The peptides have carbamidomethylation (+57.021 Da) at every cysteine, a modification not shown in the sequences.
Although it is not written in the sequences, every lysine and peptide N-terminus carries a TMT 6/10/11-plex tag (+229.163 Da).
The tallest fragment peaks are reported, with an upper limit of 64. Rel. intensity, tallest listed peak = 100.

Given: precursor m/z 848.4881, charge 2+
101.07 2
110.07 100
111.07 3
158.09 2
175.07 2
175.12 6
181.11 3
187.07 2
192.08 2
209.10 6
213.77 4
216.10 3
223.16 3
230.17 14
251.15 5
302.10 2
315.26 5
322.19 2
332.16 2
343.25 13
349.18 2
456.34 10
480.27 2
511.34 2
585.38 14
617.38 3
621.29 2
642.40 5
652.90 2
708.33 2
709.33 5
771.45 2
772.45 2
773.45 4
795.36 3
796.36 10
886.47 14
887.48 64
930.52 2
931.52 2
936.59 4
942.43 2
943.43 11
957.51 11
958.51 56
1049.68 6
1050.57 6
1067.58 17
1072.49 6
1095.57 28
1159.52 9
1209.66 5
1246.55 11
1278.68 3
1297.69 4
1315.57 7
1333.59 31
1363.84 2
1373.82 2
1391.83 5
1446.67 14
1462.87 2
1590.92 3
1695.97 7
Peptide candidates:
1. SYVKLPSASAQS, high, 90%
Monoisotopic mass: 1694.9609 Da
Precursor error: +0.5 ppm
Explained intensity: 10%
Cleavages seen: 8 of 11
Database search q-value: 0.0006
From protein: Large ribosomal subunit protein uL2m (MRPL2, Q5T653)
Protein positions: 294-305
Organism: Homo sapiens
Order taken from the database: S1-Y2, V3-K4, P6-S7
Fragment assignments:
101.07 2 imm Q
110.07 100 unassigned
111.07 3 unassigned
158.09 2 unassigned
175.07 2 unassigned
175.12 6 unassigned
181.11 3 unassigned
187.07 2 unassigned
192.08 2 unassigned
209.10 6 unassigned
213.77 4 unassigned
216.10 3 y2-H2O
223.16 3 unassigned
230.17 14 whole tag
251.15 5 unassigned
302.10 2 unassigned
315.26 5 unassigned
322.19 2 unassigned
332.16 2 unassigned
343.25 13 unassigned
349.18 2 unassigned
456.34 10 unassigned
480.27 2 b2
511.34 2 unassigned
585.38 14 unassigned
617.38 3 b7++
621.29 2 unassigned
642.40 5 unassigned
652.90 2 b8++
708.33 2 unassigned
709.33 5 unassigned
771.45 2 unassigned
772.45 2 unassigned
773.45 4 unassigned
795.36 3 unassigned
796.36 10 unassigned
886.47 14 unassigned
887.48 64 unassigned
930.52 2 unassigned
931.52 2 unassigned
936.59 4 b4
942.43 2 unassigned
943.43 11 unassigned
957.51 11 unassigned
958.51 56 unassigned
1049.68 6 b5
1050.57 6 unassigned
1067.58 17 unassigned
1072.49 6 unassigned
1095.57 28 unassigned
1159.52 9 unassigned
1209.66 5 unassigned
1246.55 11 unassigned
1278.68 3 unassigned
1297.69 4 unassigned
1315.57 7 unassigned
1333.59 31 unassigned
1363.84 2 a9
1373.82 2 b9-H2O
1391.83 5 b9
1446.67 14 unassigned
1462.87 2 b10
1590.92 3 b11
1695.97 7 precursor

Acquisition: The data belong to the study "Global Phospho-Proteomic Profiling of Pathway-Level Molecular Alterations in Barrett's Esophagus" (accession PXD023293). The sample analysed here came from Homo sapiens. The sample was digested using trypsin. The spectra were recorded on Q Exactive HF-X. Multiply charged fragments may be listed at their singly charged m/z, since the data were charge-deconvoluted.